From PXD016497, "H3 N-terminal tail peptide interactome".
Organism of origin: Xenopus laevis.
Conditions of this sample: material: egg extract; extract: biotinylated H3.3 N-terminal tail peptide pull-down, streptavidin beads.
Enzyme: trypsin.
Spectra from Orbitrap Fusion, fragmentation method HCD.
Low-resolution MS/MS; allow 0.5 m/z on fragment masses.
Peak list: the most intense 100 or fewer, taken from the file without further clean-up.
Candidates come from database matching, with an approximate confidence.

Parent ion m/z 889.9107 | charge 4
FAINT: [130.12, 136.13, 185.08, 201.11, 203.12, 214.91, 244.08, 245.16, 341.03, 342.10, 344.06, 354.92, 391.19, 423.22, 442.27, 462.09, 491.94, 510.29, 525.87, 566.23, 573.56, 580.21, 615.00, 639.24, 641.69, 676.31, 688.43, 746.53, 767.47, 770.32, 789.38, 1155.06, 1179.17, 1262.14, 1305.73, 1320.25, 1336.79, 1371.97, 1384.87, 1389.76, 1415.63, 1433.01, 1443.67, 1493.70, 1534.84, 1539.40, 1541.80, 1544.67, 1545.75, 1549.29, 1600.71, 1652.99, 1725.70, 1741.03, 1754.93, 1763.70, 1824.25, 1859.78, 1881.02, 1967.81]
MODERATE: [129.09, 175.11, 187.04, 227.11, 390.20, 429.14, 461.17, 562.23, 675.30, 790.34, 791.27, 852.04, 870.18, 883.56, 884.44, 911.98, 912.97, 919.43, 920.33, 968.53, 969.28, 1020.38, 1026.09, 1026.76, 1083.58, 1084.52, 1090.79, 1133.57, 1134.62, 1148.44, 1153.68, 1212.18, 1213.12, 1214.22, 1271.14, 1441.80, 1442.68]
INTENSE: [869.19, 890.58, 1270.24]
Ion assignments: y1 at 175.11, y3 at 390.20, y4 at 461.17, y5 at 562.23, y6 at 675.30, y7 at 790.34, y8 at 919.43, y10 at 1133.57, b14(2+) at 883.56, b15(2+) at 911.98, b16(2+) at 968.53, b17(2+) at 1026.09, b18(2+) at 1083.58, b19(2+) at 1148.44, b21(2+) at 1270.24, b24(2+) at 1441.80, immonium Y at 136.13, y4 iso1 at 462.09, y6 iso1 at 676.31, y7 iso1 at 791.27, y8 iso1 at 920.33, y10 iso1 at 1134.62
Possible peptides:
1. DYRPISELDRYEVEGLDDEEDVEDLTASQR: 99%
Mods: none; Chemical formula: C149H230N40O61; Mass error: +0.3 ppm; Matched intensity: 34%; Source protein: DNA replication licensing factor mcm2 (mcm2, P55861); Location: 65-94; Measured neutral mass: 3555.614 Da; Order taken from the database: D1-E14, S28-Q29